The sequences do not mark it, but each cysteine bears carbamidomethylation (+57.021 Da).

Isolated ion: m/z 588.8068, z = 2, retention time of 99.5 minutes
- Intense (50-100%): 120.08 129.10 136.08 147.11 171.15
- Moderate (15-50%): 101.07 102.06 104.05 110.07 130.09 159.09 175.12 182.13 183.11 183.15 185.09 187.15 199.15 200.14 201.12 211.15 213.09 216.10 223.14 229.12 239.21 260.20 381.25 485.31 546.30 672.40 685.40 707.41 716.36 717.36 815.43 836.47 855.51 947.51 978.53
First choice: DPQGFFGPLAK (prob. 0.90)
Mods: none
Monoisotopic mass: 1175.5975 Da
Backbone bonds with an ion: 4 of 10
Protein match: Acetyl-coenzyme A synthetase 2 (ACS2, Q8NJN3)
Organism: Candida albicans
Measured neutral mass: 1175.599 Da
Fragment assignments: 101.07 is imm(Q) | 120.08 is imm(F) | 129.10 is y1-H2O | 130.09 is y1-NH3 | 147.11 is y1 | 185.09 is a2 | 200.14 is y2-H2O | 201.12 is y2-NH3 | 213.09 is b2 | 485.31 is y5 | 836.47 is y8 | 947.51 is y9-NH3

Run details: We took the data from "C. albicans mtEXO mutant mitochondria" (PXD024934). The origin of the sample is Candida albicans. The sample: material: isolated mitochondria; extract: FASP trypsin digest. The digestion used trypsin. Acquired on LTQ Orbitrap Elite with HCD.